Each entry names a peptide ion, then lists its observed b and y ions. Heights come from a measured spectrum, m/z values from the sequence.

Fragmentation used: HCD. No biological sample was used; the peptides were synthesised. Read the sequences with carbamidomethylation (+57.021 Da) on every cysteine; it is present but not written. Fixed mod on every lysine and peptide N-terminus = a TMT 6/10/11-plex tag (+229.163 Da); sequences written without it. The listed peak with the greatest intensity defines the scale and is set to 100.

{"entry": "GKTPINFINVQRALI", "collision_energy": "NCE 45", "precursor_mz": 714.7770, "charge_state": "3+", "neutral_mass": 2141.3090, "Mz": [132.102,245.186,287.192,322.728,373.252,421.779,472.324,478.321,535.342,600.383,608.876,644.450,665.418,699.451,722.440,745.497,771.974,813.494,836.003,914.054,926.578,955.634,1069.677,1073.647,1187.690,1300.774,1397.826], "ab": [3,3,8,8,43,4,6,30,100,10,44,7,13,7,21,7,4,26,2,1,12,2,5,8,11,2,8], "assignment": ["y1","y2","b1","b2(2+)","b3(2+)","b4(2+)","y4","b5(2+)","b6(2+)","y5","b7(2+)","b2","b8(2+)","y6","b9(2+)","b3","b10(2+)","y7","b11(2+)","b12(2+)","y8","b5","b6","y9","y10","y11","y12"]}

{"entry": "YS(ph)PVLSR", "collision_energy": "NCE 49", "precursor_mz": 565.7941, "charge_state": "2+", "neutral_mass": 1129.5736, "Mz": [175.119,262.151,375.235,393.234,474.303,571.356], "ab": [100,21,20,39,3,36], "assignment": ["y1","y2","y3","b1","y4","y5"]}

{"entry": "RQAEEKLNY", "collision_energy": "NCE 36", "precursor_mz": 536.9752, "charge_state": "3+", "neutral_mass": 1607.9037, "Mz": [182.081,193.639,257.669,296.124,357.708,386.271,422.230,585.367,600.859,657.401,714.410,766.466,843.452,895.509,1095.588,1223.647], "ab": [69,31,22,39,53,36,72,11,72,58,100,53,67,42,19,17], "assignment": ["y1","b1(2+)","b2(2+)","y2","b4(2+)","b1","b5(2+)","b3","b6(2+)","b7(2+)","b4","y4","b5","y5","y7","y8"]}

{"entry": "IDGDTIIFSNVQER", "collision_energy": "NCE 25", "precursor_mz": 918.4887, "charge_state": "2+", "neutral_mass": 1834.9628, "Mz": [175.119,343.254,432.220,458.281,515.303,630.330,731.377,732.363,844.461,879.432,957.545,992.516,1104.614,1105.600,1206.648,1378.696,1404.757,1493.723,1661.858], "ab": [49,49,8,100,10,96,18,25,37,29,43,33,14,16,69,69,16,37,16], "assignment": ["y1","b1","y3","b2","b3","b4","b5","y6","b6","y7","b7","y8","b8","y9","y10","y12","b11","y13","b13"]}

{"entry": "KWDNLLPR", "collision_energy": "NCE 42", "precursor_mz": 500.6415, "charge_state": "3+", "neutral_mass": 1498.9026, "Mz": [175.119,272.172,294.218,385.256,387.257,444.771,498.340,501.792,558.334,587.428,612.383,614.876,727.410,888.534,913.489,1002.577,1115.661], "ab": [34,34,11,10,5,100,8,95,25,2,42,6,7,1,9,3,1], "assignment": ["y1","y2","b1(2+)","y3","b2(2+)","b3(2+)","y4","b4(2+)","b5(2+)","b1","y5","b6(2+)","y6","b3","y7","b4","b5"]}

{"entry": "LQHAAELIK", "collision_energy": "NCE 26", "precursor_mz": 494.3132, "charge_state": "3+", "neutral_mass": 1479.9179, "Mz": [304.690,340.208,375.727,376.276,440.248,471.313,489.360,496.790,553.332,602.444,608.372,679.409,731.486,802.524,873.561,879.489,992.573], "ab": [41,54,45,42,100,10,53,53,8,28,13,4,24,27,3,3,1], "assignment": ["b3(2+)","b4(2+)","b5(2+)","y1","b6(2+)","b2","y2","b7(2+)","b8(2+)","y3","b3","b4","y4","y5","y6","b6","b7"]}